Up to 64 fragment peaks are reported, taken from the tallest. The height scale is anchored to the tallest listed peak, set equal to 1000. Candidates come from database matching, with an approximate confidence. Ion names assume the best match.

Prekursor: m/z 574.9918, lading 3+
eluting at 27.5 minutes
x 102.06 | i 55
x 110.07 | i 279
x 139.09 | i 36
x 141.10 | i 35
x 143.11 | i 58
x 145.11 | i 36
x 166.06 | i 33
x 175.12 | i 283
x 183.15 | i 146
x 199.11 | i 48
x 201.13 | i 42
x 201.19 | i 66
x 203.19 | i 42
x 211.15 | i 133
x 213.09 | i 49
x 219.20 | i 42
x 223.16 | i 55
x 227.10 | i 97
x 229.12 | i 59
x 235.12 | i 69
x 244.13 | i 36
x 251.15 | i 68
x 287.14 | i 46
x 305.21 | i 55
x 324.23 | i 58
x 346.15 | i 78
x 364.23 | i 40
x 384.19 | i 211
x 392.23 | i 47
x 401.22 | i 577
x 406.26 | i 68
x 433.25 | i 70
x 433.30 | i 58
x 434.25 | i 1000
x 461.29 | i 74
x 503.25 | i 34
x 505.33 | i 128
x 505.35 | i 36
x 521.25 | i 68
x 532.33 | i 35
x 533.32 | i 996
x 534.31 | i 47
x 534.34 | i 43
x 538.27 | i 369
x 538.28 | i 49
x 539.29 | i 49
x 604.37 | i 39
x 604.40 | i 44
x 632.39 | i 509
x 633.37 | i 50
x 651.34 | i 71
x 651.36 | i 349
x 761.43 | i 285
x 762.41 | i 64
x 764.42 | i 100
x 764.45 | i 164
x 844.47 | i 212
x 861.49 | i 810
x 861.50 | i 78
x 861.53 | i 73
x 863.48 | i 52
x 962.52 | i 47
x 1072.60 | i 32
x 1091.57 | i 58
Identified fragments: imm(H) at 110.07; y1 at 175.12; internal TP at 199.11; internal PE at 227.10; y2-NH3 at 287.14; whole tag at 305.21; internal PLL at 324.23; internal LLH at 364.23; y3-NH3 at 384.19; y3 at 401.22; a1 at 406.26; b1 at 434.25; internal PLLH at 461.29; a2 at 505.33; y4-NH3 at 521.25; b2 at 533.32; y4 at 538.27; a3 at 604.40; b3 at 632.39; y5 at 651.36; b4 at 761.43; y6 at 764.45; b5-H2O at 844.47; y7 at 861.50; y8 at 962.52; b7 at 1072.60; y9 at 1091.57
Rank 1: [iTRAQ8plex]-EVVETPLLHPER - 0.99
Monoisotopic mass: 1721.9619 Da
Protein's organism: Felis catus
Neutral mass: 1721.954 Da
Stretches of unproven order: P10-E11

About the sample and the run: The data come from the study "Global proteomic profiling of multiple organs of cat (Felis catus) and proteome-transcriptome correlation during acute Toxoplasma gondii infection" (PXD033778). The analysed material came from Felis catus. Sample conditions: time: 7 days post-infection. Proteolytic enzyme: trypsin. Instrument = TripleTOF 5600.